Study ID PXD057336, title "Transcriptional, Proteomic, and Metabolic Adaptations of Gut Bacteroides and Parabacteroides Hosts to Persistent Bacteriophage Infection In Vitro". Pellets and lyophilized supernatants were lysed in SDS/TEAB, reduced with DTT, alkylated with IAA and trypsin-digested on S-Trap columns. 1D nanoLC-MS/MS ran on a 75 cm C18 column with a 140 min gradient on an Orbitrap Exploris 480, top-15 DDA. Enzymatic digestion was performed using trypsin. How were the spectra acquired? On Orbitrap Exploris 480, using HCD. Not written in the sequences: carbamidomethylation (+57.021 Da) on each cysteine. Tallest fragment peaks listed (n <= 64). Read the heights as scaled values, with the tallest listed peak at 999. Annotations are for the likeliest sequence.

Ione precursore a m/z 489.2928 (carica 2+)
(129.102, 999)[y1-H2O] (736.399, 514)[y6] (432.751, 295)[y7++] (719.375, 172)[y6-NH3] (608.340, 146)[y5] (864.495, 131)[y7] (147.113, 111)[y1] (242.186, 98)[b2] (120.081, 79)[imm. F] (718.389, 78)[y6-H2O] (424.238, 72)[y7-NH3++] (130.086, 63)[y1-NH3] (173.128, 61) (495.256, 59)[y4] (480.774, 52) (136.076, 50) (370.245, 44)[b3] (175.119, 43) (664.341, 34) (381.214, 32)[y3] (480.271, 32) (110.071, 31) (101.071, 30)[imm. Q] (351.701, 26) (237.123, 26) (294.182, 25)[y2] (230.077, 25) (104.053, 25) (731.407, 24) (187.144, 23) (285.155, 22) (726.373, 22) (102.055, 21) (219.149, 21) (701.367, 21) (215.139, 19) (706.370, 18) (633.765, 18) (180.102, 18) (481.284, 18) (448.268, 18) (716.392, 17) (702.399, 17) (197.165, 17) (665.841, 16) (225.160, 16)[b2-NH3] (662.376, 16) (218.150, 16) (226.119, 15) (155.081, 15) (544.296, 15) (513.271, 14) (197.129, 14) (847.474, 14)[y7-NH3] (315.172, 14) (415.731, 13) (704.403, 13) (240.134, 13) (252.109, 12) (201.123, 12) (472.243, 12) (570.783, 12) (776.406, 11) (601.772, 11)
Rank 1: IKQLNSFK (confidence 99%)
Modifications: none
Calculated monoisotopic mass: 976.5706 Da
Intensity explained: 76%
Cleavages seen: 7 of 7
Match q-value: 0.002
Precursor neutral mass: 976.571 Da